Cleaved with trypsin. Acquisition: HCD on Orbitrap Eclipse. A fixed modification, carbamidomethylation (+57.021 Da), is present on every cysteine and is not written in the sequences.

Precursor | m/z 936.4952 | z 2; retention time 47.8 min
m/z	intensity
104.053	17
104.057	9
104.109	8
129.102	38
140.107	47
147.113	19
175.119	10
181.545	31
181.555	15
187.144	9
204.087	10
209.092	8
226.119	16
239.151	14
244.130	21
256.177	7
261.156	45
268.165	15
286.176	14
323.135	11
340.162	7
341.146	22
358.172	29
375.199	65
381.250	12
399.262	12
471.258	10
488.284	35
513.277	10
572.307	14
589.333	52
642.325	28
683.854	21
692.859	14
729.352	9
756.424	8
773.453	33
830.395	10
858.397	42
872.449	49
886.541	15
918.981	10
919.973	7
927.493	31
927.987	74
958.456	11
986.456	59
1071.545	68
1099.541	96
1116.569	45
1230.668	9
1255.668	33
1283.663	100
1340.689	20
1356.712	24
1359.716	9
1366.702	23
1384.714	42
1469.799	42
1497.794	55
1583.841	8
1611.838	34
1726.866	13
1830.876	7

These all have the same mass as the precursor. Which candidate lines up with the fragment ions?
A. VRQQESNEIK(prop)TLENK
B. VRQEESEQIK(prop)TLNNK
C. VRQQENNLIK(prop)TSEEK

B (VRQEESEQIK(prop)TLNNK). Matched b and y fragment ions: 4 for A, 21 for B and 2 for C.

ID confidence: 0.90
Marked peaks:
ion	m/z
y_1 +K	147.113
y_2 +N	261.156
y_3 +N	375.199
y_4 +L	488.284
y_5 +T	589.333
y_6 +K(prop)	773.453
y_7 +I	886.541
y_10 +SEQ	1230.668
y_11 +E	1359.716
b_2 +VR	256.177
b_4 +QE	513.277
b_5 +E	642.325
b_6 +S	729.352
b_7 +E	858.397
b_8 +Q	986.456
b_9 +I	1099.541
b_10 +K(prop)	1283.663
b_11 +T	1384.714
b_11^2	692.859
b_12 +L	1497.794
b_13 +N	1611.838
y_1-H2O	129.102
y_2-NH3	244.130
y_3-NH3	358.172
y_4-NH3	471.258
y_5-NH3	572.307
y_6-NH3	756.424
b_2-NH3	239.151
b_11-H2O	1366.702
b_11-H2O^2	683.854
a_8	958.456
a_9	1071.545
a_10	1255.668
a_11	1356.712
a_12	1469.799
a_13	1583.841
prec-H2O^2	927.493
prec-NH3^2	927.987
internal K(prop)T-H2O	268.165
internal K(prop)T	286.176
internal IK(prop)T-H2O	381.250
internal IK(prop)T	399.262